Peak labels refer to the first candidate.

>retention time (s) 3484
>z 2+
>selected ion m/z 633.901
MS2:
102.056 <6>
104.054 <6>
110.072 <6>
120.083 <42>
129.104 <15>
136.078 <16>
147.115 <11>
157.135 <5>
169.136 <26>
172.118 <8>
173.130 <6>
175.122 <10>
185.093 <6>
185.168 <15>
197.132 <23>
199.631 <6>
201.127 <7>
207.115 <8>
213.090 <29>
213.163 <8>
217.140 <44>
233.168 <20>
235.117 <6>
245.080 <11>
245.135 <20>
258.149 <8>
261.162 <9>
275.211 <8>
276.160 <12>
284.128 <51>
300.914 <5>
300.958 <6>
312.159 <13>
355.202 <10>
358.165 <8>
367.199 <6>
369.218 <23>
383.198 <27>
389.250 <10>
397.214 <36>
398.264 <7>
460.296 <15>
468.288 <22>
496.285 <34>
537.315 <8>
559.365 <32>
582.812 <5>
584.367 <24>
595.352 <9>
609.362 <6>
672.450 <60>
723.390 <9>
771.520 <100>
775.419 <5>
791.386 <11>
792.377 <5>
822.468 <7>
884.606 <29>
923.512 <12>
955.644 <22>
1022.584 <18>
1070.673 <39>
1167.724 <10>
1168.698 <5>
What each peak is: 175.122 y1 +R, 460.296 y4 +ATI, 559.365 y5 +V, 672.450 y6 +I, 771.520 y7 +V, 884.606 y8 +I, 955.644 y9 +A, 1070.673 y10 +D, 1167.724 y11 +P, 584.367 y11++, 197.132 b2 +VP, 312.159 b3 +D, 383.198 b4 +A, 496.285 b5 +I, 595.352 b6 +V, 169.136 a2, 355.202 a4, 468.288 a5, 185.093 int(PD-CO), 185.168 int(IV-CO), 213.090 int(PD), 213.163 int(IV), 284.128 int(PDA), 397.214 int(PDAI)
Best candidate: VPDAIVIVATIR
Reliability: 0.99
Mods: none; Explained intensity: 60%; Bond coverage: 9 of 11; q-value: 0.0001; Source protein: Formate--tetrahydrofolate ligase (fhs, A0A2X0RNJ5); Protein positions: 323-334; Species: Brochothrix thermosphacta; Neutral mass: 1265.787 Da
Probably mixed in: MIVTVWGLGYK (2+), giving 147.115 y1, 245.135 b2, 537.315 y5, 723.390 y6, 822.468 y7, 923.512 y8, 1022.584 y9

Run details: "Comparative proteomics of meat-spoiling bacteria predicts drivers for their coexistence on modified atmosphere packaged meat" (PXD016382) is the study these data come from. Conditions of this sample: material: bacterial cells; medium: meat simulation medium; time: exponential growth phase. The protease used was trypsin. Acquisition: HCD on Q Exactive HF-X.